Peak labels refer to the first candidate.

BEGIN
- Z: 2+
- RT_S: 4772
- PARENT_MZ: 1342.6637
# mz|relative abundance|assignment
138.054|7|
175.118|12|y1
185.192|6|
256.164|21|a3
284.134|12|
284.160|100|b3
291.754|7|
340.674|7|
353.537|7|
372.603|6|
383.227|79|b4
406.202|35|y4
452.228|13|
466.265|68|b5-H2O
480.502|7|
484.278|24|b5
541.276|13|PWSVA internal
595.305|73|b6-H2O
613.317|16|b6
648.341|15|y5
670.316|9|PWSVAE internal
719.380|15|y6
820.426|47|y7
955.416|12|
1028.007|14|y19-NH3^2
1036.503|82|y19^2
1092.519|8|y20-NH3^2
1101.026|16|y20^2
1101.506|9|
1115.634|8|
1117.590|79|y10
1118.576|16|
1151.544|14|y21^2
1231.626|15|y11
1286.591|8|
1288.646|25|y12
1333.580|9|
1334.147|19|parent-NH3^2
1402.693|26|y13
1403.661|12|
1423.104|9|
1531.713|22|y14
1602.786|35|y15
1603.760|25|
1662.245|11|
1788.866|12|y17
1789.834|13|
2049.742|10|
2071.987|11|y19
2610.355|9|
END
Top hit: (ac)-AGIVTEPWSVAENGNPSITAK(gg)GSSR (almost certain, 99%)
PTMs: acetylation on the N-terminus and a diglycine remnant of ubiquitin on K21 | Chemical formula: C114H182N34O41 | Precursor error: -2.7 ppm | Measured neutral mass: 2683.313 Da | Residues whose order the peaks leave open: A1-I3, P7-W8, S9-V10, P16-I18, G22-S24

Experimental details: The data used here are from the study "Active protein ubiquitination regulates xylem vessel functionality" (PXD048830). Taxon: Arabidopsis thaliana. Experimental condition: material: seedling; treatment: dexamethasone (DEX); dose: 10 uM; time: 6 h; medium: Murashige and Skoog medium; extract: ubiquitin remnant (K-ε-GG) peptide immunoprecipitation. Digested with trypsin. The fragmentation method was HCD, and the measurements were made on Q Exactive Plus.